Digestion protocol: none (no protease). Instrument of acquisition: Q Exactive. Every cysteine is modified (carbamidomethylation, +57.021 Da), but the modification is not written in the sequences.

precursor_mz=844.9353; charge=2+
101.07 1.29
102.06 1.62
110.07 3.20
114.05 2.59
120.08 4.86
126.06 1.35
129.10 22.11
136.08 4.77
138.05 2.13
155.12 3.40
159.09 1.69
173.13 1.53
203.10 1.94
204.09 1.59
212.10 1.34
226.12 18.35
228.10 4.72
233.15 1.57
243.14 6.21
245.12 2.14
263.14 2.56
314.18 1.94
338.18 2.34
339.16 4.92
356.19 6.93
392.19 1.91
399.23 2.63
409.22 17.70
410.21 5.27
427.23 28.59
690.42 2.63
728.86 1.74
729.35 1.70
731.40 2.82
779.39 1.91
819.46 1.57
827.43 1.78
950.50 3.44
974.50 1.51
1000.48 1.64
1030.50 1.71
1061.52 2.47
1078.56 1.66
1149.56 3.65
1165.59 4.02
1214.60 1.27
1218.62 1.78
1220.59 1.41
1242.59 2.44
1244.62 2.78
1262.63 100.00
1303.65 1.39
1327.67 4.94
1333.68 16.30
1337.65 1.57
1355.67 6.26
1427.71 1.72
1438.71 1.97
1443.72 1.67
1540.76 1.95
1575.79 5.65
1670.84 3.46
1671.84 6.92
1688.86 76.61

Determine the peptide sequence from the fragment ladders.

For precursor m/z 844.9353 and charge 2+: neutral mass 1687.856 Da.

Stepping through the y ions from the C-terminus, beginning from water plus a proton (19.018):
y2 233.15: +214.13 = a gap, perhaps L/I + T
y 690.42: +457.27 = an unassigned stretch
y 819.46: +129.04 = E
y 950.50: +131.04 = M
y 1078.56: +128.06 = Q
y 1165.59: +87.03 = S
y 1262.63: +97.04 = P
y 1333.68: +71.05 = A
How far from the last y ion to MH+? 355.18 = an unassigned stretch

The b ladder begins at 1.007 (a proton) and is read from the N-terminus:
b1 114.05: +113.04 = A with the terminal +42.01
b2 228.10: +114.05 = N
b3 356.19: +128.09 = K
b4 427.23: +71.04 = A
b 1242.59: +815.36 = an unassigned stretch
b 1355.67: +113.08 = L/I
Last b ion to whole peptide (MH+, less water): 315.18 = an unassigned stretch

Given the precursor mass, the b ion at 1242.59 and the y ion at 690.42 break bonds that are 243.14 apart: a gap, perhaps D + K, or R + S
Given the precursor mass, the b ion at 1355.67 and the y ion at 233.15 break bonds that are 101.05 apart: T

That gives (ac)-ANKAPSQME{243.14}LT{214.13}; these steps do not settle the rest. Leu and Ile weigh the same, so both are written L.

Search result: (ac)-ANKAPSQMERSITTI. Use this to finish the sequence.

RS weighs 243.133, for the gap of 243.14.
TI weighs 214.132, for the gap of 214.13.
Whole peptide: calculated 1687.856 Da, measured 1687.856.

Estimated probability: 0.99
Ion assignments: 102.06 is imm(E), 114.05 is b1, 203.10 is internal-TT, 228.10 is b2, 233.15 is y2, 243.14 is internal-NK, 314.18 is internal-NKA, 338.18 is b3-H2O, 339.16 is b3-NH3, 356.19 is b3, 399.23 is a4, 409.22 is b4-H2O, 410.21 is b4-NH3, 427.23 is b4, 690.42 is y6, 728.86 is b13²⁺, 731.40 is y13²⁺, 779.39 is b14²⁺, 819.46 is y7, 950.50 is y8, 1061.52 is y9-NH3, 1078.56 is y9, 1165.59 is y10, 1242.59 is b11, 1244.62 is y11-H2O, 1262.63 is y11, 1327.67 is a12, 1333.68 is y12, 1337.65 is b12-H2O, 1355.67 is b12, 1438.71 is b13-H2O, 1688.86 is parent